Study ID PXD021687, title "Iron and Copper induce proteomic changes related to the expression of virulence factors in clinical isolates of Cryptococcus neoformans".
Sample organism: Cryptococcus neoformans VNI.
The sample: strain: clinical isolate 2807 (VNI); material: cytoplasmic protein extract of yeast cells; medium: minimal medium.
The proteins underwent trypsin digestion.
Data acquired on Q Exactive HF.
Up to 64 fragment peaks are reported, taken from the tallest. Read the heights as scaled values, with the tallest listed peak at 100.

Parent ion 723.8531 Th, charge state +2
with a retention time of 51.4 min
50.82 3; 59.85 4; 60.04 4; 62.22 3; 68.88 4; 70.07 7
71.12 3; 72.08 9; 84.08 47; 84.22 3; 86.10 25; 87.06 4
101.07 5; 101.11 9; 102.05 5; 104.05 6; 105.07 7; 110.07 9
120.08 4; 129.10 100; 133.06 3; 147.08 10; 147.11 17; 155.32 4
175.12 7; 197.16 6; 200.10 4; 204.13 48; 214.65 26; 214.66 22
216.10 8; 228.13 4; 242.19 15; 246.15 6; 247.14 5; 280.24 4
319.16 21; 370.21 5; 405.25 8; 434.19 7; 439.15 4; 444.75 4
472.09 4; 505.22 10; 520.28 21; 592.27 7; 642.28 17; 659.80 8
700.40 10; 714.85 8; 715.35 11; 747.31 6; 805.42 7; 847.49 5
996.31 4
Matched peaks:
immonium V 72.08
immonium K-NH3 84.08
immonium L/I 86.10
a1 101.11
immonium H 110.07
y1-H2O 129.10
y1 147.11
y2 204.13
b2 242.19
y3 319.16
b3 405.25
y4 434.19
internal HADD 439.15
y5 505.22
b4 520.28
y6 642.28
y11++ 659.80
p-H2O++ 714.85
p-NH3++ 715.35
b6 805.42
What it could be:
  KLYDWVHADDGK (prob. 99%)
Modifications: none
Formula: C66H95N17O20
Theoretical neutral mass: 1445.6939 Da
Mass error: -1.6 ppm
Share of listed intensity explained: 65%
Backbone bonds with an ion: 10 of 11
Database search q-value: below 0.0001
Protein's organism: Cryptococcus neoformans